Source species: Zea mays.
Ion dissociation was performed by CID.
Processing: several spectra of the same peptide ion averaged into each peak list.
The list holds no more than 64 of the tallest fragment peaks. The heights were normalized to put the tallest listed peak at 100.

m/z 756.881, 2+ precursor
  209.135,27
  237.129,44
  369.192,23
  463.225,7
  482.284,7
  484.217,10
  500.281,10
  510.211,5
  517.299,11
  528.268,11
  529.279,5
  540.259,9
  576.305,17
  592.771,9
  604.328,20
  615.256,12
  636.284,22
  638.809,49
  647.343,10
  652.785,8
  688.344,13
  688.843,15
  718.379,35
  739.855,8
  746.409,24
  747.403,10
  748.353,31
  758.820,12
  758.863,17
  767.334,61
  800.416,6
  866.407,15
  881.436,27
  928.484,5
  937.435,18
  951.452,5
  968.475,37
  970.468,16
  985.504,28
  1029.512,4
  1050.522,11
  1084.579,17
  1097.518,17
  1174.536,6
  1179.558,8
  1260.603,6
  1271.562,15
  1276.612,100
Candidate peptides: {"HVPELAVPADDHGR": "99%"}
Modified residues: none | Chemical formula: C65H101N21O21 | Monoisotopic mass: 1511.7481 Da | Backbone bonds with an ion: 9 of 13
What each peak is:
209.14 a2
237.13 b2
369.19 y3
463.23 b4
484.22 y4
576.31 b5
638.81 y12 2+
647.34 b6
688.34 y13 2+
688.84 y13 2+ 13C
746.41 b7
747.40 b7 13C
748.35 prec-NH3 2+
767.33 y7
866.41 y8
937.44 y9
1029.51 b10
1050.52 y10
1179.56 y11
1276.61 y12